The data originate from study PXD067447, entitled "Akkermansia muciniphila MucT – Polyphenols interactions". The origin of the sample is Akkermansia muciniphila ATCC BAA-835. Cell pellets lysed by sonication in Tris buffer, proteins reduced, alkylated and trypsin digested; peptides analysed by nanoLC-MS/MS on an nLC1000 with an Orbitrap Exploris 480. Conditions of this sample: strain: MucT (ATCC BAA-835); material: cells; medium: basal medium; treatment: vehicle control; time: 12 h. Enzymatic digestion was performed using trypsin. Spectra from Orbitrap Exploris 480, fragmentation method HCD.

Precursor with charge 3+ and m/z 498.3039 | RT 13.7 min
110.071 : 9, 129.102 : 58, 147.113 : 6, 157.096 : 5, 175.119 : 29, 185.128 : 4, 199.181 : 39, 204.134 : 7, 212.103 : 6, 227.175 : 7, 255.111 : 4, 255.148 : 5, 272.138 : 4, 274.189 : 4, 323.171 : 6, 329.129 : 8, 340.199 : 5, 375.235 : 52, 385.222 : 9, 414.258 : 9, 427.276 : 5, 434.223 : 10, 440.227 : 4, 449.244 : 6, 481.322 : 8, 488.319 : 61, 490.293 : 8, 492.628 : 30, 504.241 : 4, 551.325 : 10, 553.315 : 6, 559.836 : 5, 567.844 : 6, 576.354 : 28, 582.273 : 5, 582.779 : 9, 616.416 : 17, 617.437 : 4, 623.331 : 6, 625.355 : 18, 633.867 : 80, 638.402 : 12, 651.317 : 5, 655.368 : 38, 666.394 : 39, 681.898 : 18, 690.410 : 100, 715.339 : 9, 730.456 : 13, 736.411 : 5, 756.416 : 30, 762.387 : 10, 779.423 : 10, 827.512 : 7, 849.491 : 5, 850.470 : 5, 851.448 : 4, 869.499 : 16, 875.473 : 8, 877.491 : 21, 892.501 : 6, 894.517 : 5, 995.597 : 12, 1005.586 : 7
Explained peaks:
m/z 175.119: y1
m/z 274.189: y2
m/z 375.235: y3
m/z 488.319: y4
m/z 616.416: y5
m/z 730.456: y6
m/z 827.512: y7
m/z 414.258: y7++
m/z 995.597: y9
m/z 576.354: y10++
m/z 633.867: y11++
m/z 690.410: y12++
m/z 227.175: b2
m/z 666.394: b6
m/z 877.491: b8
m/z 1005.586: b9
m/z 559.836: b10++
m/z 567.844: y10-NH3++
m/z 625.355: y11-NH3++
m/z 681.898: y12-NH3++
m/z 551.325: b10-NH3++
m/z 199.181: a2
m/z 638.402: a6
m/z 849.491: a8
m/z 492.628: p-NH3+++
m/z 212.103: int PN
m/z 340.199: int PNK
m/z 385.222: int IDR
m/z 440.227: int DRPA
Peptide call: IIDRPAPNKITVR
ID confidence: 0.99
Mass error: +0.9 ppm
Share of listed intensity explained: 66%
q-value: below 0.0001
Organism: Akkermansia muciniphila
Order not shown by the fragments: P5-A6